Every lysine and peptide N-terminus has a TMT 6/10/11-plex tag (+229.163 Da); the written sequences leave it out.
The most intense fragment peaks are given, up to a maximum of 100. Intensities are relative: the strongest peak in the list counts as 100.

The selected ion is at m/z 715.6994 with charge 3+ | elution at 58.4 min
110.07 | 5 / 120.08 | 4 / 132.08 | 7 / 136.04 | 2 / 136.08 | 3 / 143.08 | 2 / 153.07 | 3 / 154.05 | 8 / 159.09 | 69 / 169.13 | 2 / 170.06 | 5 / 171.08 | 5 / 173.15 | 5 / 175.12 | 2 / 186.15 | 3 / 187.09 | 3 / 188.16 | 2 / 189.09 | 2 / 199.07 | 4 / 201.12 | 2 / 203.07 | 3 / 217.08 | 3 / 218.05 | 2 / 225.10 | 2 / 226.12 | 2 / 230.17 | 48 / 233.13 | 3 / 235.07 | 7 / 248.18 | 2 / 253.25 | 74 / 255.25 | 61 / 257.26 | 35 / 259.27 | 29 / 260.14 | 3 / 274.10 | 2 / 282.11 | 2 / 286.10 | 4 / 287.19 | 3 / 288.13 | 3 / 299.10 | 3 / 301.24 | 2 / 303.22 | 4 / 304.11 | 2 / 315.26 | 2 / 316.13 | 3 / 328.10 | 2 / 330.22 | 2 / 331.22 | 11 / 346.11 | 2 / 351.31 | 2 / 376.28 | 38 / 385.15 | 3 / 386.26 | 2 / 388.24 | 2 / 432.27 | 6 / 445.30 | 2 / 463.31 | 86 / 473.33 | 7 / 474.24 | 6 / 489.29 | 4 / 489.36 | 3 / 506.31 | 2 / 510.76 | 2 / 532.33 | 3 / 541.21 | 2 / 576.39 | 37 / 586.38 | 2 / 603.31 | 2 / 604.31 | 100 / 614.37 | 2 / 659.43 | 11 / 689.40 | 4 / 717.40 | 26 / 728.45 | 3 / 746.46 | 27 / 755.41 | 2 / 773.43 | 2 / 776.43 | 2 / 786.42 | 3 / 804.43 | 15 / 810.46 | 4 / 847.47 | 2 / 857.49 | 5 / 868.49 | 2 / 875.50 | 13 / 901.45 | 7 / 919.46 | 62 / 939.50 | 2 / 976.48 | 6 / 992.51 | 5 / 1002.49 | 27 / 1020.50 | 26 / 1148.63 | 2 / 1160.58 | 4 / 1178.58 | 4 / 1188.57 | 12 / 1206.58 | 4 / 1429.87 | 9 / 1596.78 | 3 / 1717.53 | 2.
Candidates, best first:
1) TTGDISDTWESM(+15.99)ISK - 99%
Mods: oxidation on M12 | Matched intensity: 65% | Bond coverage: 13 of 14 | Neutral mass: 2144.076 Da
Peak assignments:
immonium W 159.09
int DT-CO 189.09
int DT-H2O 199.07
int IS 201.12
int SD 203.07
int DT 217.08
whole tag 230.17
int SM(+15.99) 235.07
int TW-CO 260.14
int TGD 274.10
int SDT-H2O 286.10
int TW 288.13
a1 303.22
int SDT 304.11
int WE 316.13
b1 331.22
y1 376.28
b2 432.27
y2-H2O 445.30
y2 463.31
b3 489.29
y3 576.39
b4 604.31
y4-CH4SO 659.43
a5 689.40
b5 717.40
y5-CH4SO 746.46
a6 776.43
b6-H2O 786.42
b6 804.43
y5 810.46
y6-CH4SO 875.50
b7-H2O 901.45
b7 919.46
y6 939.50
a8 992.51
b8-H2O 1002.49
b8 1020.50
a9 1178.58
b9-H2O 1188.57
b9 1206.58

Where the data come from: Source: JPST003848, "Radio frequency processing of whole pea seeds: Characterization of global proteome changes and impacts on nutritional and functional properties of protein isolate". This sample is of Lathyrus oleraceus subsp. oleraceus origin. Sample details: material: seed protein isolate. The peptides result from digestion with trypsin. The instrument was Q Exactive.